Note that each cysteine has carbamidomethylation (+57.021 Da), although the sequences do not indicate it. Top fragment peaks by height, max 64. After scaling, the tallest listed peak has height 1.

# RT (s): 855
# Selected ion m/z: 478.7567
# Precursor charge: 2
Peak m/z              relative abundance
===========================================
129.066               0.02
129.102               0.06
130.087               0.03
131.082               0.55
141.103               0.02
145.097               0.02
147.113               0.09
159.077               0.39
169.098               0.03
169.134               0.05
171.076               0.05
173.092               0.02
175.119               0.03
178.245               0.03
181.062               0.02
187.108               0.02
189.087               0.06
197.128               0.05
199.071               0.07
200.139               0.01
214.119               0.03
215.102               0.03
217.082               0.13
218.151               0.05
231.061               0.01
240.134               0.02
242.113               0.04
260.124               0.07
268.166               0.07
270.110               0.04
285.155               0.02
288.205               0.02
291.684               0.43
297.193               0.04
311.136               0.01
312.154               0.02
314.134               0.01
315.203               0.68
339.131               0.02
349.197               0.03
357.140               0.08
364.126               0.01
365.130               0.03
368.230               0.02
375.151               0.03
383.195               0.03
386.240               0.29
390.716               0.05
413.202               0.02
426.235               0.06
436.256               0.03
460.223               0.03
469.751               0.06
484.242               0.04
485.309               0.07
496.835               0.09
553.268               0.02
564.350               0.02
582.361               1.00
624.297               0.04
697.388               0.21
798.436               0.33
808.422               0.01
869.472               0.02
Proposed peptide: SATDPVAPAK
Posterior probability: 99%
Other candidates: none
Calculated monoisotopic mass: 955.4975 Da | Precursor mass error: +1.4 ppm | Bonds covered: 9 of 9 | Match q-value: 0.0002 | Neutral mass: 955.499 Da
Fragment assignments: 582.361 y6; 315.203 y3; 131.082 a2; 291.684 y6²⁺; 159.077 b2; 798.436 y8; 386.240 y4; 697.388 y7; 217.082 internal-TD; 147.113 y1; 357.140 b4-H2O; 485.309 y5; 260.124 b3; 268.166 internal-PVA; 199.071 internal-TD-H2O; 426.235 y9-H2O²⁺; 129.102 y1-H2O; 469.751 precursor-H2O²⁺; 189.087 internal-TD-CO; 169.134 internal-PV-CO; 197.128 internal-PV; 390.716 y8-H2O²⁺; 218.151 y2; 297.193 y3-H2O; 242.113 b3-H2O; 624.297 b7-H2O; 375.151 b4; 436.256 internal-PVAPA; 130.087 y1-NH3; 169.098 internal-AP; 349.197 y7²⁺; 383.195 internal-DPVA; 173.092 internal-AT; 553.268 b6-H2O; 145.097 internal-AT-CO; 312.154 internal-DPV; 368.230 y4-H2O; 869.472 y9; 141.103 internal-AP-CO; 413.202 internal-TDPV; 240.134 internal-APA; 200.139 y2-H2O; 314.134 internal-TDP

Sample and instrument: Sample organism: Moorella thermoacetica ATCC 39073. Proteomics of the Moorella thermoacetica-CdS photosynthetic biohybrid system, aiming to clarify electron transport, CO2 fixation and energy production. Experimental condition: strain: ATCC 39073. Proteolytic enzyme: trypsin. MS/MS on Orbitrap Fusion Lumos, fragmentation by HCD.